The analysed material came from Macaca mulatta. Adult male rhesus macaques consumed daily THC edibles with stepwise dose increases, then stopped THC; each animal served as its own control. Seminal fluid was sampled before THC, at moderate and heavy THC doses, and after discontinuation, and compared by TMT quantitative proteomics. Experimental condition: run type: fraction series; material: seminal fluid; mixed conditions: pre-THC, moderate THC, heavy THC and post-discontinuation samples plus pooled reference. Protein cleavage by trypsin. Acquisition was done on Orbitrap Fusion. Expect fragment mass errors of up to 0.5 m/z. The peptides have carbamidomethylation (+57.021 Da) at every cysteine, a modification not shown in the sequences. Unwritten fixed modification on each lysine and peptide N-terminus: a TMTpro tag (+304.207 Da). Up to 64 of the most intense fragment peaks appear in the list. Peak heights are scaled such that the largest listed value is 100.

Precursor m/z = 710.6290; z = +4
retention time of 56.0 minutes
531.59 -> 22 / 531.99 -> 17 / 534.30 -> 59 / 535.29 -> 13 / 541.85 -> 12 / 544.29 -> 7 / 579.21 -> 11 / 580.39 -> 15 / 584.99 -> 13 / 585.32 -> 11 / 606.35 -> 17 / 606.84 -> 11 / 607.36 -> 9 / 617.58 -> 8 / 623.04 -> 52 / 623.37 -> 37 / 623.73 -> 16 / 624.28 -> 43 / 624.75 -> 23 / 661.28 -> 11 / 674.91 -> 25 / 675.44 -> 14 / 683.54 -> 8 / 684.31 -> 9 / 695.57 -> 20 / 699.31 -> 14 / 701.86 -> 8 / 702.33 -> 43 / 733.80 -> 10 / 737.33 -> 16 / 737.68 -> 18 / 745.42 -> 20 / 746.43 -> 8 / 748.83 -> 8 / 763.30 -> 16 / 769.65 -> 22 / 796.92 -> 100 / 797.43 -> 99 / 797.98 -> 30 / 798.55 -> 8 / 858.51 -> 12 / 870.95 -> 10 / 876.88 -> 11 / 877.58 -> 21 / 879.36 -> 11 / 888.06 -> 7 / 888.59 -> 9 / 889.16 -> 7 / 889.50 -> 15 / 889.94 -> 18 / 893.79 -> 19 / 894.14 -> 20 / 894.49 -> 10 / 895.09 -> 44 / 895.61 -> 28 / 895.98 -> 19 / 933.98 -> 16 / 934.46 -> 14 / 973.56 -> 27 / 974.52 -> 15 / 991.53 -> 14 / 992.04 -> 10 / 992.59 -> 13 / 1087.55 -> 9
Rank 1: TQPNLDNCPFHEQPHLKR (0.99)
PTMs: only the fixed ones; Formula: C112[13C]14H197N33[15N]4O35S; Error: +0.9 ppm; Share of listed intensity explained: 29%; Bond coverage: 8 of 17; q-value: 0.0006; Observed mass: 2838.487 Da; Stretches of unproven order: T1-Q2, P3-N4, P9-E12, Q13-K17
Fragment annotation:
ion	m/z
y10 2+	796.92
b2	534.30
y12 3+	623.04
b6	973.56
b4	745.42
y12 2+	933.98
b6 iso1	974.52
y13 2+	991.53
b2 iso1	535.29
b5	858.51
y11 2+	876.88
b12 2+	879.36
b7	1087.55
b7 2+	544.29
b17 3+	889.16